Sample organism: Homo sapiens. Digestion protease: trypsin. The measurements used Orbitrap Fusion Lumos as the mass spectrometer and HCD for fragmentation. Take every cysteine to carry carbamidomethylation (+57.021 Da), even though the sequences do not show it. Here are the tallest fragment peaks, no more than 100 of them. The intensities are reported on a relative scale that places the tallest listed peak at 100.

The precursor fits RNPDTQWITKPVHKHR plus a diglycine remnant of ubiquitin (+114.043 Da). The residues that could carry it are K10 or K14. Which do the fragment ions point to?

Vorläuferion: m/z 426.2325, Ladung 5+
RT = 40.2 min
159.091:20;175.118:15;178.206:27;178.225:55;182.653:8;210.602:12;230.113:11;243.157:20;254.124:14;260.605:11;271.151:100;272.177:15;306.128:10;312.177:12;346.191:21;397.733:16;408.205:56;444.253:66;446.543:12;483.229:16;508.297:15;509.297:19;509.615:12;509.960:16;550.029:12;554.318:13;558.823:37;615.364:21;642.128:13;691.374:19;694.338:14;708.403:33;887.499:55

The modification sits at K14, so the peptide is RNPDTQWITKPVHK[GG]HR. Judged by y4++ at 346.191, y6++ at 444.253 and y6 at 887.499, the fit is to K14 and not to K10.

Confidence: 99%
Fragment ions:
m/z 159.091: immonium W
m/z 175.118: y1
m/z 230.113: int TQ
m/z 243.157: a2
m/z 254.124: b2-NH3
m/z 271.151: b2
m/z 312.177: y2
m/z 346.191: y4++
m/z 444.253: y6++
m/z 483.229: b4
m/z 508.297: y7++
m/z 554.318: y3
m/z 558.823: y8++
m/z 615.364: y9++
m/z 691.374: y4
m/z 708.403: y10++
m/z 887.499: y6